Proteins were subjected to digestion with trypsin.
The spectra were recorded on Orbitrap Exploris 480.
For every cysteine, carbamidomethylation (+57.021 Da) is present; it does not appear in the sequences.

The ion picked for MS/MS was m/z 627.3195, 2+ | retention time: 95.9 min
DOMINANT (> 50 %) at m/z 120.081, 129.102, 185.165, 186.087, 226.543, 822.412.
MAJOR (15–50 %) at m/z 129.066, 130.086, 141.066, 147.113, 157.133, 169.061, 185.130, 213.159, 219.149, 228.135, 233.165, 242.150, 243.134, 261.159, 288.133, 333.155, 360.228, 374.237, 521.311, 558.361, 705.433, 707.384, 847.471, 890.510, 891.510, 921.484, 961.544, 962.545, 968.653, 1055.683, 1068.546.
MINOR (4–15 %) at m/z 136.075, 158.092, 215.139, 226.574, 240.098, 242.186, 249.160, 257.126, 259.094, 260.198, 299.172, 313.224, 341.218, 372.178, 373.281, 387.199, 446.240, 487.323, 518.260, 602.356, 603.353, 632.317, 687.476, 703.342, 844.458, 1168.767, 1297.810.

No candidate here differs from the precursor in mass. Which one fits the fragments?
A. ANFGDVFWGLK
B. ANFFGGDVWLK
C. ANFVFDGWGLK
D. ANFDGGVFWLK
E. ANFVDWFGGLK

Candidate E: ANFVDWFGGLK. Compare the matched b and y ions: 6 for A, 6 for B, 7 for C, 6 for D and 11 for E.

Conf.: almost certain, 99%
Peaks accounted for: 147.113 is y1, 260.198 is y2, 374.237 is y4, 521.311 is y5, 261.159 is y5++, 707.384 is y6, 822.412 is y7, 921.484 is y8, 1068.546 is y9, 186.087 is b2, 333.155 is b3, 129.102 is y1-H2O, 130.086 is y1-NH3, 242.186 is y2-H2O, 169.061 is b2-NH3, 158.092 is a2, 228.135 is GGL internal, 120.081 is imm. F
Probable second peptide in the scan: IAGVIEEISPAIVSLIKK (3+), giving 185.130 is b2, 242.150 is b3, 341.218 is b4, 687.476 is y6, 968.653 is y9, 1055.683 is y10, 1168.767 is y11, 1297.810 is y12